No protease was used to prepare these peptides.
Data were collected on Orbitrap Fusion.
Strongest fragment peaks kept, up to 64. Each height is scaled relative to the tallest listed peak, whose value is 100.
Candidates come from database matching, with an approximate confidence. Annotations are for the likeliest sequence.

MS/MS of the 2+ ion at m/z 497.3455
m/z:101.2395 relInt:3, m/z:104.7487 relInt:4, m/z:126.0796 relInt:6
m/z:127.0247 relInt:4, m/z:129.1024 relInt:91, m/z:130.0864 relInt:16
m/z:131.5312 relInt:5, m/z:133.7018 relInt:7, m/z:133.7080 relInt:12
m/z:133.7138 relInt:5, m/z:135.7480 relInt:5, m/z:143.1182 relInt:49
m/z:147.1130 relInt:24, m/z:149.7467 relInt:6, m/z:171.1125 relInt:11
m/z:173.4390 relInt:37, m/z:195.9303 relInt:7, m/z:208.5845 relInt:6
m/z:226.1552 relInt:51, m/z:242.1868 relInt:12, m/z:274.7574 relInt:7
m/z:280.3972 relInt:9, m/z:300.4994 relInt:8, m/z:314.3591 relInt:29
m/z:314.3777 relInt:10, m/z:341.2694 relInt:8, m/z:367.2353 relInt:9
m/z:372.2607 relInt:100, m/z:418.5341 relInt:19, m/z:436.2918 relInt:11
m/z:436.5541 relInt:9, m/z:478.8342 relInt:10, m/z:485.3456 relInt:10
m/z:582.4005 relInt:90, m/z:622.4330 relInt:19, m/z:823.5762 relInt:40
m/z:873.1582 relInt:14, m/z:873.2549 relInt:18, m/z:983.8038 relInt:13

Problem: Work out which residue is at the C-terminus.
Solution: It is lysine (K).

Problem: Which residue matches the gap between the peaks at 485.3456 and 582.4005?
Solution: The separation is 97.0549, consistent with proline (P) at residue mass 97.0528.

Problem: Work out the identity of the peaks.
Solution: y1-H2O at 129.1024, y1-NH3 at 130.0864, a2 at 143.1182, y1 at 147.1130, b2 at 171.1125, KP internal at 226.1552, LK internal at 242.1868, y3 at 372.2607, KPLP internal at 436.2918, y4 at 485.3456, y5 at 582.4005, b6 at 622.4330, y7 at 823.5762

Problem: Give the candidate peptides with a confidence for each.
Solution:
1. GILKPLPKK 0.99

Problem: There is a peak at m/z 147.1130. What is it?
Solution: The ion observed at m/z 147.1130 is y1. It represents the last residue (K), charge 1+.

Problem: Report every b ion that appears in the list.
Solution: b2 and b6.